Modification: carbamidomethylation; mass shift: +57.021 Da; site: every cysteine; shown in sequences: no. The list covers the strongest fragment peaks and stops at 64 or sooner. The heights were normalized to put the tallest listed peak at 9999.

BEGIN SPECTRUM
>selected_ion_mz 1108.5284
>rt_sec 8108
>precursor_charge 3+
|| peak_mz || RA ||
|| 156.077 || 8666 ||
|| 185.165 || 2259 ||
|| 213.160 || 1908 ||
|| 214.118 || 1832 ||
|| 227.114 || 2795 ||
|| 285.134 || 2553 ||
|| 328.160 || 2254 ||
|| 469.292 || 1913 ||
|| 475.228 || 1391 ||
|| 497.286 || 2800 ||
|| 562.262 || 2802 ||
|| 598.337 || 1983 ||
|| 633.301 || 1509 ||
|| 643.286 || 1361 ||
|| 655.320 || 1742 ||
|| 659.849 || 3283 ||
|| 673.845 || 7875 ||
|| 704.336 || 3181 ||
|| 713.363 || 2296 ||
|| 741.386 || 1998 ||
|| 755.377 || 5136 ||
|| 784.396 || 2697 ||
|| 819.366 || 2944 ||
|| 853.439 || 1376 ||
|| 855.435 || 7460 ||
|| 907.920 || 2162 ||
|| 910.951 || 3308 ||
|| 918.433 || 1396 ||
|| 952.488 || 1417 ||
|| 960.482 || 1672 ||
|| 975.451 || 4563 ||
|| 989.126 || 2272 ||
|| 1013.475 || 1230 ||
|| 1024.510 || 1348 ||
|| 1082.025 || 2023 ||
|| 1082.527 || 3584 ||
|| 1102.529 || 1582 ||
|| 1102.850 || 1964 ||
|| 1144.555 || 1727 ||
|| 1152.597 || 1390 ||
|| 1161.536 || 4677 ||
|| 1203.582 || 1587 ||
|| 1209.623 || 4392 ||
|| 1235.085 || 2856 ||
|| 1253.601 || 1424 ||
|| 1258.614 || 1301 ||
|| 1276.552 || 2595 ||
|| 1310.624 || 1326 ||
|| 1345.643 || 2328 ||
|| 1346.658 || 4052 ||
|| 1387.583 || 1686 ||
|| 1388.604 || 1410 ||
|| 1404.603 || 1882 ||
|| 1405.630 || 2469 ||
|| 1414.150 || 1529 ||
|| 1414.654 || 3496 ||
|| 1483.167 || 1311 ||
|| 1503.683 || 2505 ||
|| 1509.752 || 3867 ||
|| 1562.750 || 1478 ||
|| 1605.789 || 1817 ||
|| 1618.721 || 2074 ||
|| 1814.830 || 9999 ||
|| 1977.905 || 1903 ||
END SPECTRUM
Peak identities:
* 156.08 = y1 +H
* 227.11 = y2 +A
* 328.16 = y3 +T
* 475.23 = y4 +F
* 562.26 = y5 +S
* 633.30 = y6 +A
* 704.34 = y7 +A
* 819.37 = y8 +D
* 918.43 = y9 +V
* 975.45 = y10 +G
* 1161.54 = y11 +W
* 1276.55 = y12 +D
* 1404.60 = y13 +Q
* 1503.68 = y14 +V
* 1618.72 = y15 +D
* 1814.83 = y17 +PV
* 907.92 = y17++
* 1977.91 = y18 +Y
* 1235.09 = y23++
* 1414.15 = y27++
* 213.16 = b2 +VI
* 497.29 = b4 +FH
* 598.34 = b5 +T
* 713.36 = b6 +D
* 784.40 = b7 +A
* 855.44 = b8 +A
* 952.49 = b9 +P
* 1152.60 = b11 +SL
* 1209.62 = b12 +G
* 673.85 = b13++ +H
* 1509.75 = b14 +Y
* 755.38 = b14++
* 853.44 = b16++ +PV
* 910.95 = b17++ +D
* 960.48 = b18++ +V
* 1024.51 = b19++ +Q
* 1082.03 = b20++ +D
* 1203.58 = b22++ +WG
* 1310.62 = b24++ +VD
* 1387.58 = y13-NH3
* 1405.63 = y27-NH3++
* 185.17 = a2
* 469.29 = a4
* 1102.53 = precursor-H2O+++
* 1102.85 = precursor-NH3+++
* 285.13 = internal FH
* 655.32 = internal PSLGHY
* 1082.53 = b20++ isotope
* 1414.65 = y27++ isotope
First choice: VIFHTDAAPSLGHYPVDVQDWGVDAASFTAH
Match probability: 0.99
PTMs: none
Molecular formula: C152H215N39O46
Bond coverage: 26 of 30
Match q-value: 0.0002
Organism: Aquifex aeolicus
Termini: one end was not made by the enzyme
Stretches of unproven order: V1-I2, F3-H4, S10-L11, P15-V16

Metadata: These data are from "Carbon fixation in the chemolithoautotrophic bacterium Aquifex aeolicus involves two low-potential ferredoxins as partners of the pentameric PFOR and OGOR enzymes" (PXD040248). The analysed material came from Aquifex aeolicus. Cells lysed, total soluble and membrane proteins solubilised in 5% SDS, trypsin digested on S-Trap micro columns; nano-LC C18 (EASY-spray) on Q Exactive Plus, top-10 data-dependent acquisition, Proteome Discoverer/Sequest search. Sample conditions: strain: VF5; material: cells; medium: SME mineral medium with thiosulfate under H2/CO2; time: late exponential phase; extract: total protein extract (5% SDS), S-Trap digestion. Cleavage enzyme: trypsin. The technique used to fragment the peptides was HCD.